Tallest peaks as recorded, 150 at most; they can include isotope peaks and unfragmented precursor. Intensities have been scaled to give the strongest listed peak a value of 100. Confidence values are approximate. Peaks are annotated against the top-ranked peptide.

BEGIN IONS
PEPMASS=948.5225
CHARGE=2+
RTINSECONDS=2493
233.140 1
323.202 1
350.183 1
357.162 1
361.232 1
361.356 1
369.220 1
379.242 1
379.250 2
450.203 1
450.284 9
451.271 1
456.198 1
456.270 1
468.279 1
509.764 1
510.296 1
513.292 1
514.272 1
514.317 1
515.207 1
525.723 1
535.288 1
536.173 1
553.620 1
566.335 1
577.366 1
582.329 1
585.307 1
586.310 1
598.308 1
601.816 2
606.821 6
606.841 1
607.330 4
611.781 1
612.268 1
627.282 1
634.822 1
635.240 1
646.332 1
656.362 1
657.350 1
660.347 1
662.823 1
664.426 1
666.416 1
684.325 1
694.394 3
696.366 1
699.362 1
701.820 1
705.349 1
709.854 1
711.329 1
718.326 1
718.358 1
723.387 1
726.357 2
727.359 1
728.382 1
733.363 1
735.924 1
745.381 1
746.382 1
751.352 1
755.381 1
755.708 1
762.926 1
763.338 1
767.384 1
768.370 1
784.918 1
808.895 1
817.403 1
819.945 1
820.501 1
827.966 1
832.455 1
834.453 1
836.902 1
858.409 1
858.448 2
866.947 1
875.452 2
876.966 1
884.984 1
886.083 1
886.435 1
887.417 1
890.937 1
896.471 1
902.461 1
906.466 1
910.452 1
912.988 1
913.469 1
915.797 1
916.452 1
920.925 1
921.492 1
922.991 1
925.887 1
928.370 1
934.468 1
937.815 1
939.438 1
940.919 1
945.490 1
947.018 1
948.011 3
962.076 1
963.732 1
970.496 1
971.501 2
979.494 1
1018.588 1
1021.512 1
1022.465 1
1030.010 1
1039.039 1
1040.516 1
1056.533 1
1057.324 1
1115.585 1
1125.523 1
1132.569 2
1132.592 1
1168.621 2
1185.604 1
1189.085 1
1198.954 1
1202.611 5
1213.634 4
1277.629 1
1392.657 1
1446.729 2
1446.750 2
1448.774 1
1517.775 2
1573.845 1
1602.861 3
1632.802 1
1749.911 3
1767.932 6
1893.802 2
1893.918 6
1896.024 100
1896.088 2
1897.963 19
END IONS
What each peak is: y5 = 577.366, y7 = 834.453, y8 = 921.492, y11 = 1202.611, y11^2 = 601.816, y13 = 1446.750, y14 = 1517.775, y16 = 1767.932, b3 = 379.242, b4 = 450.284, b6 = 694.394, b13^2 = 709.854, b14^2 = 745.381, b15 = 1602.861, b16 = 1749.911, b16^2 = 875.452, y11-17 = 1185.604, b3-18 = 361.232, b16-17^2 = 866.947
Sequences that fit:
- KHLAPFPPSSPC[+57.0215]VALFK (prob. 0.99)
PTMs: carbamidomethylation on C12; Formula: C90H138N22O21S; Error: +9.3 ppm; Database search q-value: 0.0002; Order taken from the database: H2-L3, P5-F6, P7-S9, P11-C12

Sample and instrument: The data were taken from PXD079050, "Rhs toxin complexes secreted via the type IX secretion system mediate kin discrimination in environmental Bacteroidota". The sample originates from Chryseobacterium nematophagum. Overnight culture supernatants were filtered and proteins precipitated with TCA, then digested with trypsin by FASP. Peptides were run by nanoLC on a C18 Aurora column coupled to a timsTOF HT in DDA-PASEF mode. The enzyme used for digestion was trypsin. Instrument used: timsTOF HT.